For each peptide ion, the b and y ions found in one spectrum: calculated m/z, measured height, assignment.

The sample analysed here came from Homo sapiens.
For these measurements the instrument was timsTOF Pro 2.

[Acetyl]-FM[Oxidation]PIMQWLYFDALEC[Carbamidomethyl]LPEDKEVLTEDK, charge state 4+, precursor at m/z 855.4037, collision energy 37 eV
picco 492.230 int. 219 = y4
picco 605.314 int. 151 = y5
picco 651.825 int. 929 = y11^2
picco 704.383 int. 232 = y6
picco 788.382 int. 424 = y13^2
picco 833.425 int. 252 = y7
picco 852.903 int. 438 = y14^2
picco 909.445 int. 344 = y15^2
picco 944.964 int. 401 = y16^2
picco 961.520 int. 135 = y8
picco 1002.478 int. 1000 = y17^2
picco 1076.012 int. 458 = y18^2
picco 1076.547 int. 125 = y9
picco 1157.543 int. 650 = y19^2
picco 1214.085 int. 337 = y20^2
picco 1302.642 int. 323 = y11
picco 1415.726 int. 128 = y12
picco 1636.747 int. 162 = b26^2

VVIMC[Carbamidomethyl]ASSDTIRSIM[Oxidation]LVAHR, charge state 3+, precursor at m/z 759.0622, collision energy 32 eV
picco 312.228 int. 658 = b3
picco 428.247 int. 790 = y7^2
picco 443.269 int. 399 = b4
picco 606.356 int. 972 = y10^2
picco 710.850 int. 1000 = b13^2
picco 767.392 int. 713 = b14^2
picco 982.479 int. 923 = y17^2
picco 982.504 int. 770 = b18^2
picco 1064.475 int. 965 = b10
picco 1211.704 int. 678 = y10

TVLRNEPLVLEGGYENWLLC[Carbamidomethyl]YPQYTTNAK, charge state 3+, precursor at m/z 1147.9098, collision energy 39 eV
picco 332.193 int. 480 = y3
picco 461.735 int. 895 = y8^2
picco 534.288 int. 151 = y5
picco 543.267 int. 763 = y9^2
picco 679.824 int. 631 = y11^2
picco 697.352 int. 533 = y6
picco 713.394 int. 605 = b6
picco 825.410 int. 783 = y7
picco 835.941 int. 408 = b15^2
picco 922.463 int. 724 = y8
picco 923.531 int. 730 = b8
picco 986.002 int. 987 = b17^2
picco 1022.599 int. 401 = b9
picco 1042.544 int. 1000 = b18^2
picco 1060.991 int. 697 = y17^2
picco 1085.526 int. 322 = y9
picco 1099.086 int. 599 = b19^2
picco 1179.102 int. 375 = b20^2
picco 1210.565 int. 270 = y20^2
picco 1245.557 int. 776 = y10
picco 1260.633 int. 388 = b21^2
picco 1264.726 int. 145 = b11
picco 1358.641 int. 362 = y11
picco 1454.721 int. 829 = b24^2
picco 1471.725 int. 118 = y12
picco 1648.308 int. 290 = b28^2

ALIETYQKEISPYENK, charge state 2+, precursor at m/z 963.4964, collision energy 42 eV
picco 390.198 int. 445 = y3
picco 427.255 int. 613 = b4
picco 650.314 int. 394 = y5
picco 691.366 int. 1000 = b6
picco 737.346 int. 693 = y6
picco 979.473 int. 591 = y8
picco 1076.562 int. 737 = b9
picco 1107.568 int. 66 = y9
picco 1189.646 int. 409 = b10
picco 1276.678 int. 204 = b11

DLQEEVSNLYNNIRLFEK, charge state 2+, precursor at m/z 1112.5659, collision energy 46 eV
picco 357.177 int. 1000 = b3
picco 536.308 int. 938 = y4
picco 615.262 int. 447 = b5
picco 692.409 int. 706 = y5
picco 714.330 int. 348 = b6
picco 919.536 int. 669 = y7
picco 1033.579 int. 777 = y8
picco 1305.596 int. 544 = b11

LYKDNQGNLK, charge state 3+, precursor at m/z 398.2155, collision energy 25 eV
picco 405.250 int. 518 = b3
picco 431.261 int. 226 = y4
picco 458.746 int. 412 = y8^2
picco 540.278 int. 1000 = y9^2
picco 634.320 int. 243 = b5
picco 673.363 int. 276 = y6
picco 788.390 int. 458 = y7
picco 916.485 int. 176 = y8

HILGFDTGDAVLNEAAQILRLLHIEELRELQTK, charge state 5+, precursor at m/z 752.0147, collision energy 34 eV
picco 364.234 int. 607 = b3
picco 421.214 int. 579 = b8^2
picco 421.256 int. 646 = b4
picco 478.727 int. 579 = b9^2
picco 508.790 int. 674 = y8^2
picco 514.246 int. 1000 = b10^2
picco 563.780 int. 629 = b11^2
picco 568.324 int. 466 = b5
picco 573.312 int. 511 = y9^2
picco 620.322 int. 489 = b12^2
picco 683.351 int. 303 = b6
picco 698.383 int. 354 = y11^2
picco 754.925 int. 545 = y12^2
picco 784.399 int. 309 = b7
picco 841.420 int. 522 = b8
picco 933.473 int. 438 = b18^2
picco 956.447 int. 174 = b9
picco 1027.484 int. 629 = b10
picco 1126.553 int. 579 = b11
picco 1202.190 int. 764 = y20^2
picco 1239.637 int. 382 = b12
picco 1258.700 int. 180 = y10